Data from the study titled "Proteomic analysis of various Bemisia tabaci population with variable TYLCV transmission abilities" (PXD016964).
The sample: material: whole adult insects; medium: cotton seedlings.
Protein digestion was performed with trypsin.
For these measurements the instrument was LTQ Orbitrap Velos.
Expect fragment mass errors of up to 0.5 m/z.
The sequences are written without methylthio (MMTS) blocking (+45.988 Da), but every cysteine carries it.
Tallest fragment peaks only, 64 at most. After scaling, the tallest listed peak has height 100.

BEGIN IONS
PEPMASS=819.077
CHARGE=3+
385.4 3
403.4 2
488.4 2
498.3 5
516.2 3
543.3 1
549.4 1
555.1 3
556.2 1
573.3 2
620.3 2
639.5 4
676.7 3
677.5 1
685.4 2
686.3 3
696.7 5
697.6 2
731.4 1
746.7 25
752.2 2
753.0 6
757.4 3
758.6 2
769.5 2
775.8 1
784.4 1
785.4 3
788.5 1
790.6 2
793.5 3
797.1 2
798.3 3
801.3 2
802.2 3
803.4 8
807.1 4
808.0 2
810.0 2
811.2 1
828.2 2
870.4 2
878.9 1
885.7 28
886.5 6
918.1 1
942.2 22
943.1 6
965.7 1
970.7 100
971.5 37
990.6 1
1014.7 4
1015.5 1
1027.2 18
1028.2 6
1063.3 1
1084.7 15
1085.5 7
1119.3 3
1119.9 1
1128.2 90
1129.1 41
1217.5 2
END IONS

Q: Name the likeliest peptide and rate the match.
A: {"SLSDLGLDYVDMYLIHAPFGTK": 0.99}

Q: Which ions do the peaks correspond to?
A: 970.7 -> y17++, 1128.2 -> y20++, 885.7 -> y15++, 746.7 -> y13++, 942.2 -> y16++, 1027.2 -> y18++, 1084.7 -> y19++, 639.5 -> y11++, 516.2 -> b5, 686.3 -> b7, 793.5 -> b14++, 757.4 -> y7, 801.3 -> b8

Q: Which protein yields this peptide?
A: NADP-dependent oxidoreductase domain-containing protein (BEMITA_LOCUS11963, A0A9P0AK48), residues 115 to 136.

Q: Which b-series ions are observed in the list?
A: b5, b7, b8 and b14.

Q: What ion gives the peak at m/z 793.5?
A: m/z: 793.5 | Ion: b14++ | Description: the first 14 residues (SLSDLGLDYVDMYL), charge 2+

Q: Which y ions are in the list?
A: y7, y11, y13, y15, y16, y17, y18, y19 and y20.